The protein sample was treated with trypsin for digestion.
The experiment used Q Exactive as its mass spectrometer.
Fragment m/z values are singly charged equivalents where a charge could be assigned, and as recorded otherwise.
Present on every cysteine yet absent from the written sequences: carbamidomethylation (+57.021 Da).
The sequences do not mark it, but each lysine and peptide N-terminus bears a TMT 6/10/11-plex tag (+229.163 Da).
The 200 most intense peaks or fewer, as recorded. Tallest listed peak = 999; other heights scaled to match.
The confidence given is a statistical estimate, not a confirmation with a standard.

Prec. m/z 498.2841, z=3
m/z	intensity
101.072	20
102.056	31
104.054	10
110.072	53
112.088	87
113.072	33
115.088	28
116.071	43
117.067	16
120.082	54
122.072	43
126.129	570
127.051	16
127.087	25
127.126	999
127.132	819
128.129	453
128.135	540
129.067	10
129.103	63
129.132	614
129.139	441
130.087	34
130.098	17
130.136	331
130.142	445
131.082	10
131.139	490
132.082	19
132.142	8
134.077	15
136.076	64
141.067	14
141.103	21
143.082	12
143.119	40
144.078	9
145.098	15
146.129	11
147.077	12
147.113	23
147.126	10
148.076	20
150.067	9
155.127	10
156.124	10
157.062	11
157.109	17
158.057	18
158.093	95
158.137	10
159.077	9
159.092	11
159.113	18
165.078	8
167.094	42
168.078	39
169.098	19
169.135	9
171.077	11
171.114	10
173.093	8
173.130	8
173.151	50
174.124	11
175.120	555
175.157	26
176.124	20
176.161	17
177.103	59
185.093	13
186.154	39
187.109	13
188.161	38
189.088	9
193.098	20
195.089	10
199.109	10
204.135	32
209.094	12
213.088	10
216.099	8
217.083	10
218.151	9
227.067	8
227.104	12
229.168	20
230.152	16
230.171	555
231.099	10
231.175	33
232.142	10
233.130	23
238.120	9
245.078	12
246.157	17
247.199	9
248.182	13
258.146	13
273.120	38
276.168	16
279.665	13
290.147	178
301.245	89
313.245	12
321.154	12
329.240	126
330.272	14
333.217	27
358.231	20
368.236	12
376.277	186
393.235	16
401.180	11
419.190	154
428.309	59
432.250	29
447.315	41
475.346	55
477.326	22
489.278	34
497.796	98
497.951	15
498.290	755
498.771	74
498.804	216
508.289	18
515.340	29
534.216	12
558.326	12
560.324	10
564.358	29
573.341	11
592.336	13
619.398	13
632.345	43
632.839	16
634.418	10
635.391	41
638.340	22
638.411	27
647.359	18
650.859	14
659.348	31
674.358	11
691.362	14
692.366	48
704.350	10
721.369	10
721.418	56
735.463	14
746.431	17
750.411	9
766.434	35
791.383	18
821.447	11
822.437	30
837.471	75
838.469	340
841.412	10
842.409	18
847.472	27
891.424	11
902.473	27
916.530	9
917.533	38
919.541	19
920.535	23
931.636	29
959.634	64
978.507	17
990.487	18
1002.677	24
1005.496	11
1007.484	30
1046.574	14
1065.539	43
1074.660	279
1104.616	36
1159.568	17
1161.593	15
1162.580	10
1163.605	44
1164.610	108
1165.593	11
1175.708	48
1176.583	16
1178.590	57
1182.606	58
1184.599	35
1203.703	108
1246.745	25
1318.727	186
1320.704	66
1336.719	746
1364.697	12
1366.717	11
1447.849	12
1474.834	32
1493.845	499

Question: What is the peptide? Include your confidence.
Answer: VVSSKDEDR
Probability: 0.99

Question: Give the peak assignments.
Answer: 102.056 immonium E; 112.088 immonium R-NH3; 126.129 reporter ion; 127.126 reporter ion; 127.132 reporter ion; 128.129 reporter ion; 128.135 reporter ion; 129.132 reporter ion; 129.139 reporter ion; 130.136 reporter ion; 130.142 reporter ion; 131.139 reporter ion; 132.142 reporter ion 13C; 157.109 y1-H2O; 158.093 y1-NH3; 175.120 y1; 176.124 y1 13C; 230.171 intact tag; 231.175 intact tag 13C; 273.120 y2-NH3; 290.147 y2; 301.245 a1; 329.240 b1; 401.180 y3-H2O; 419.190 y3; 428.309 b2; 515.340 b3; 534.216 y4; 560.324 int(SKD); 647.359 int(SSKD); 650.859 b8-H2O(2+); 931.636 a5; 959.634 b5; 978.507 y6; 1065.539 y7; 1074.660 b6; 1164.610 y8; 1175.708 a7; 1203.703 b7; 1318.727 b8

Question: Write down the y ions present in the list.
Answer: y1, y2, y3, y4, y6, y7 and y8.

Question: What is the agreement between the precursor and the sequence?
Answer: The calculated m/z equals 498.2839; accordingly, the error equals +0.4 ppm.